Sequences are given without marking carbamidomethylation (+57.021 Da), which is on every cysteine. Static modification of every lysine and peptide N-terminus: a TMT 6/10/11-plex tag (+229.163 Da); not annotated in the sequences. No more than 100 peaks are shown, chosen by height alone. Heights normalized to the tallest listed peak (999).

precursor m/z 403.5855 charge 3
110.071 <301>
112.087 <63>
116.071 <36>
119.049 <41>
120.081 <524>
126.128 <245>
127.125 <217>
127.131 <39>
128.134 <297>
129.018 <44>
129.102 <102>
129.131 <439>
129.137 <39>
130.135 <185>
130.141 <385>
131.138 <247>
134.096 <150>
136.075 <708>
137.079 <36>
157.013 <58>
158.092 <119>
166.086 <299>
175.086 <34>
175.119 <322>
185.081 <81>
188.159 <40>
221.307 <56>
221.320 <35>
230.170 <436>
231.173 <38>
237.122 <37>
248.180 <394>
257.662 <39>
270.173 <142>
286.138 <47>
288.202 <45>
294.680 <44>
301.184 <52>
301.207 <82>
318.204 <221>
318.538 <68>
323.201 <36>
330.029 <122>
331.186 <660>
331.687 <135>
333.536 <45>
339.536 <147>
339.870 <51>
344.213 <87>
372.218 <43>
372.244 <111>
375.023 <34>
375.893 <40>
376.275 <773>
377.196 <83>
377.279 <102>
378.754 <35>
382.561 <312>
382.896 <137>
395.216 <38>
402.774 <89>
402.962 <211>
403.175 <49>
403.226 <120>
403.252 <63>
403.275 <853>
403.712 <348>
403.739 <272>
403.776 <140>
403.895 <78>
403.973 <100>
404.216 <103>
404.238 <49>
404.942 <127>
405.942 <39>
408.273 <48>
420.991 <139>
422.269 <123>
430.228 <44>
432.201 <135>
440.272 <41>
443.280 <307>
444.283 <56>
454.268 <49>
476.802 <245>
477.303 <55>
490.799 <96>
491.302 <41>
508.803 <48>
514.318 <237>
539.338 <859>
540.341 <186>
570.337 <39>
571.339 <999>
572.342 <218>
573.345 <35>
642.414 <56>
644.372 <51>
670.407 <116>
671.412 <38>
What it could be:
1. AAAAGVYK - 99%
Modified residues: only the fixed ones; Precursor mass error: +1.3 ppm; Cleavages seen: 7 of 7; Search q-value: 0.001; From protein: ABM domain-containing protein (E8L03_18285, A0ABX6NJG8); Protein's organism: Oceanidesulfovibrio marinus; Measured neutral mass: 1207.735 Da; Residues whose order the peaks leave open: none
Peak annotations:
* 376.275 = y1
* 539.338 = y2
* 270.173 = y2++
* 301.207 = b1
* 372.244 = b2
* 443.280 = b3
* 514.318 = b4
* 571.339 = b5
* 670.407 = b6
* 642.414 = a6
* 136.075 = imm Y
* 230.170 = intact tag
* 126.128 = reporter ion
* 127.125 = reporter ion
* 127.131 = reporter ion
* 128.134 = reporter ion
* 129.131 = reporter ion
* 129.137 = reporter ion
* 130.135 = reporter ion
* 130.141 = reporter ion
* 131.138 = reporter ion
* 137.079 = imm Y 13C
* 231.173 = intact tag 13C
* 377.279 = y1 13C
* 444.283 = b3 13C
* 540.341 = y2 13C
* 572.342 = b5 13C
* 573.345 = b5 13C2
* 671.412 = b6 13C

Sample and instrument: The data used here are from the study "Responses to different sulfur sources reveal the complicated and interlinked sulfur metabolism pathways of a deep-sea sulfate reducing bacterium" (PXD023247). The sample analysed here came from Oceanidesulfovibrio marinus. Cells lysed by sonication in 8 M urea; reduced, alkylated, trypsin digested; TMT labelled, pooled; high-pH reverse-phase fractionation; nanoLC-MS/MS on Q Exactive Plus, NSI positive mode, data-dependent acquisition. The sample: run type: fraction series; strain: CS1; material: cells. The protease here was trypsin. Spectra were recorded on Q Exactive Plus using HCD fragmentation.